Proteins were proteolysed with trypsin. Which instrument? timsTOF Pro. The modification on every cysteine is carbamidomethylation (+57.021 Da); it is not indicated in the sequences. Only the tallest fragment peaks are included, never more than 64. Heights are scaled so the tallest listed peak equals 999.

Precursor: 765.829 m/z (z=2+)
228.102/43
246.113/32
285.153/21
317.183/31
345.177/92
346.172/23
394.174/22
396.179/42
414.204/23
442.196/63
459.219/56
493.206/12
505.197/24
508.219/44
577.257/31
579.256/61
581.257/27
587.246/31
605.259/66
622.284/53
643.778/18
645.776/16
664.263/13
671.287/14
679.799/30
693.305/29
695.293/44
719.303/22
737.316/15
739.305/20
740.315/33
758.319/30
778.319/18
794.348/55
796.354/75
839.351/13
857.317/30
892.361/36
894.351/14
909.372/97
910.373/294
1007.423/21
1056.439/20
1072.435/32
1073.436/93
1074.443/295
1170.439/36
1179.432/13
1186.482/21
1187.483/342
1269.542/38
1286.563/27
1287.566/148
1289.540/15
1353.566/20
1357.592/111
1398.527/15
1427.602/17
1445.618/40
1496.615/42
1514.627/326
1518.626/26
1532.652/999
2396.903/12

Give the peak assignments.
394.17 y3 +SCK, 508.22 y4 +N, 579.26 y5 +A, 693.31 y6 +N, 794.35 y7 +T, 909.37 y8 +D, 1072.44 y9 +Y, 1186.48 y10 +N, 246.11 b3 +SSA, 345.18 b4 +V, 459.22 b5 +N, 622.28 b6 +Y, 737.32 b7 +D, 892.36 y8-NH3, 228.10 b3-H2O, 442.20 b5-NH3, 605.26 b6-NH3, 719.30 b7-H2O, 317.18 a4

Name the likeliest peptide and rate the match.
1) SSAVNYDTNANSCK: confident, 99%

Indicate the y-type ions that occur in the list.
y3, y4, y5, y6, y7, y8, y9 and y10.

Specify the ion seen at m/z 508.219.
Peak m/z 508.219 -> y4: the last 4 residues (NSCK), charge 1+.

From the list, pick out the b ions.
b3, b4, b5, b6 and b7.